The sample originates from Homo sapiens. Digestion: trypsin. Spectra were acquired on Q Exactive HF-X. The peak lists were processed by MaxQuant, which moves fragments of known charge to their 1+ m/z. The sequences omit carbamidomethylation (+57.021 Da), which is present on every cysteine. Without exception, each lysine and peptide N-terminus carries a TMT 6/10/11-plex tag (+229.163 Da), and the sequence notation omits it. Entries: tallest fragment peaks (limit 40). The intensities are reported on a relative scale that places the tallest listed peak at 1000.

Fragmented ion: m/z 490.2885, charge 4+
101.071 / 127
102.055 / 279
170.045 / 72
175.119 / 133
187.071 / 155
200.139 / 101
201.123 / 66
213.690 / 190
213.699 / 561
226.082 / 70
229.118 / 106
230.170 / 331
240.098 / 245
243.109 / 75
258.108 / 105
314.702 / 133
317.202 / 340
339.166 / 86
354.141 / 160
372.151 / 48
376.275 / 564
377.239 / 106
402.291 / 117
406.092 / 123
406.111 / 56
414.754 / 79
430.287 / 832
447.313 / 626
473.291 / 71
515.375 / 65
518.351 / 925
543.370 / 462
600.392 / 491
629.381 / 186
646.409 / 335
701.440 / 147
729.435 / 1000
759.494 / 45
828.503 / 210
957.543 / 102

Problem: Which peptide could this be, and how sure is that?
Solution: SLLGEVEQNLQAAK, confident, 99%

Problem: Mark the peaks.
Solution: 101.071 = immonium Q, 102.055 = immonium E, 187.071 = internal GE, 201.123 = internal EV-CO, 229.118 = internal EV, 230.170 = intact tag, 240.098 = internal EQ-H2O, 243.109 = internal QN, 258.108 = internal EQ, 317.202 = b1, 354.141 = internal EQN-H2O, 372.151 = internal EQN, 376.275 = y1, 402.291 = a2, 430.287 = b2, 447.313 = y2, 515.375 = a3, 518.351 = y3, 543.370 = b3, 600.392 = b4, 629.381 = y4-NH3, 646.409 = y4, 701.440 = a5, 729.435 = b5, 759.494 = y5, 828.503 = b6, 957.543 = b7

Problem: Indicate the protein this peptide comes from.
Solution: Periplakin (PPL, O60437), residues 667 to 680.

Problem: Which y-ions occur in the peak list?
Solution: y1, y2, y3, y4 and y5.

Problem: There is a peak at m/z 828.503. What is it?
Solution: At m/z 828.503 the ion is b6, which denotes the first 6 residues (SLLGEV), charge 1+.

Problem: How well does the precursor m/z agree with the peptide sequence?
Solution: The calculated m/z equals 490.2885; accordingly, the error equals 0.0 ppm.